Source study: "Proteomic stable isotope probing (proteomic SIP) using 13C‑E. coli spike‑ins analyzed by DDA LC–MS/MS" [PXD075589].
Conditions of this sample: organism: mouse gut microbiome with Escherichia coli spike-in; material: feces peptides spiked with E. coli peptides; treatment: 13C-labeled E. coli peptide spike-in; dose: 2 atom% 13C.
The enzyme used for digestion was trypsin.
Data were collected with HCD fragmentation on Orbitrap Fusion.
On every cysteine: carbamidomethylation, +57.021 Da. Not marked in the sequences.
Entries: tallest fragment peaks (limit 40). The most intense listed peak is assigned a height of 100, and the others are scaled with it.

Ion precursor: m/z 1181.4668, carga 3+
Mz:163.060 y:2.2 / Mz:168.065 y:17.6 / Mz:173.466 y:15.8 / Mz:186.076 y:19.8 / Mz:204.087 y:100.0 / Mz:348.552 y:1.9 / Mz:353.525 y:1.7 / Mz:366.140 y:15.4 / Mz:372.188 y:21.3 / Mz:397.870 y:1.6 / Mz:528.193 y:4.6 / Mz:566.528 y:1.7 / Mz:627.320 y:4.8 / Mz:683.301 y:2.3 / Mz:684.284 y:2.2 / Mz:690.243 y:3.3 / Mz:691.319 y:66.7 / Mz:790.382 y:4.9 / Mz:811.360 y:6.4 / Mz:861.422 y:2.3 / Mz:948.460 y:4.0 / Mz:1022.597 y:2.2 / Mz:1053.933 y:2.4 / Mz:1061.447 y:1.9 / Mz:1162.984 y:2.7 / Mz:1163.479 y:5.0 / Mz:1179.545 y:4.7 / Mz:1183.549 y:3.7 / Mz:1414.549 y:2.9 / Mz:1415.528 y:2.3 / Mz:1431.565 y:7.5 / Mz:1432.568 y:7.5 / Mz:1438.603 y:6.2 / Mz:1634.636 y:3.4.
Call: FCYN(HexNAc3Hex5)VSDCQSAVPGTM(ox)NR with an M+1 precursor, probability 90%
PTMs: an N-glycan of composition HexNAc3Hex5 on N4 and oxidation on M16
Elemental formula: C140H221N29O71S3
Matched intensity: 78%
Cleavages seen: 5 of 17
Order not shown by the fragments: F1-V5, S6-Q9, P13-R18
Annotated peaks:
Mz:163.060 y:2.2 label:? / Mz:168.065 y:17.6 label:HexNAc-2H2O / Mz:173.466 y:15.8 label:? / Mz:186.076 y:19.8 label:HexNAc-H2O / Mz:204.087 y:100.0 label:HexNAc / Mz:348.552 y:1.9 label:? / Mz:353.525 y:1.7 label:? / Mz:366.140 y:15.4 label:HexHexNAc / Mz:372.188 y:21.3 label:? / Mz:397.870 y:1.6 label:? / Mz:528.193 y:4.6 label:Hex2HexNAc / Mz:566.528 y:1.7 label:? / Mz:627.320 y:4.8 label:y6-CH4SO / Mz:683.301 y:2.3 label:? / Mz:684.284 y:2.2 label:b5 / Mz:690.243 y:3.3 label:? / Mz:691.319 y:66.7 label:y6 / Mz:790.382 y:4.9 label:y7 / Mz:811.360 y:6.4 label:? / Mz:861.422 y:2.3 label:y8 / Mz:948.460 y:4.0 label:y9 / Mz:1022.597 y:2.2 label:? / Mz:1053.933 y:2.4 label:? / Mz:1061.447 y:1.9 label:Y0++ / Mz:1162.984 y:2.7 label:Y1++ / Mz:1163.479 y:5.0 label:Y1++ isotope / Mz:1179.545 y:4.7 label:? / Mz:1183.549 y:3.7 label:? / Mz:1414.549 y:2.9 label:b12-NH3 / Mz:1415.528 y:2.3 label:? / Mz:1431.565 y:7.5 label:b12 / Mz:1432.568 y:7.5 label:b12 isotope / Mz:1438.603 y:6.2 label:y13 / Mz:1634.636 y:3.4 label:?.